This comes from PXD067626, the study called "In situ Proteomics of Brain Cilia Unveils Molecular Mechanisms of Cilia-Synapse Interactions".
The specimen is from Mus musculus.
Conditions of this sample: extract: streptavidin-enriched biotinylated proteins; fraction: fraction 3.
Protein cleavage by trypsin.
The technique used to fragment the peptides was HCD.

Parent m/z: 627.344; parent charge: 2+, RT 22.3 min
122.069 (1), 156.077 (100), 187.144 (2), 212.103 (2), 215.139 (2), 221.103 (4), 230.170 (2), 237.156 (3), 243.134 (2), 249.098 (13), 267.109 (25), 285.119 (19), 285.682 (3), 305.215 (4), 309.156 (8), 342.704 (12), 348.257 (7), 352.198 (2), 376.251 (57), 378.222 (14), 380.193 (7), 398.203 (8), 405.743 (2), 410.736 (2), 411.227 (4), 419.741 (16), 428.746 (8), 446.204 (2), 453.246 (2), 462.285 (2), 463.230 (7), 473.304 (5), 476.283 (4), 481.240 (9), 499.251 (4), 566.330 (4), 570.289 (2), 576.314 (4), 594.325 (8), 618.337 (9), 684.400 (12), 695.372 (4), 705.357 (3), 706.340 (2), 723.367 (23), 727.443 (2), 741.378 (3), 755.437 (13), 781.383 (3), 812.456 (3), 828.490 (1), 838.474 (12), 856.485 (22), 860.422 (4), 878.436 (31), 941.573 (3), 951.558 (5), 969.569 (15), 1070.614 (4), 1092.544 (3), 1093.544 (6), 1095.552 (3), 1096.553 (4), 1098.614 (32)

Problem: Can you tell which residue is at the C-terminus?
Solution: Histidine, i.e. H.

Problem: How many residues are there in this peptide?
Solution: Number of residues: 9.

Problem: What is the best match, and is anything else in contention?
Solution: (+304.21)-APPNATLEH (99%)

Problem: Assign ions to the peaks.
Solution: 156.077 -> y1, 187.144 -> internal TL-28, 212.103 -> internal PN, 215.139 -> internal TL, 243.134 -> internal LE, 267.109 -> y2-18, 285.119 -> y2, 305.215 -> tag ion, 309.156 -> internal PPN, 348.257 -> a1, 376.251 -> b1, 380.193 -> y3-18, 398.203 -> y3, 473.304 -> b2, 481.240 -> y4-18, 499.251 -> y4, 570.289 -> y5, 594.325 -> internal PPNATL, 618.337 -> precursor-18^2+, 684.400 -> b4, 727.443 -> a5, 755.437 -> b5, 781.383 -> y7, 828.490 -> a6, 838.474 -> b6-18, 856.485 -> b6, 860.422 -> y8-18, 878.436 -> y8, 941.573 -> a7, 951.558 -> b7-18, 969.569 -> b7, 1070.614 -> a8, 1098.614 -> b8

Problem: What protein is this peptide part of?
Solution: Ceramide synthase 2 (Cers2, Q924Z4), residues 78 to 86.

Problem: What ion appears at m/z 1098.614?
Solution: At m/z 1098.614 the ion is b8, which denotes the first 8 residues (APPNATLE), charge 1+.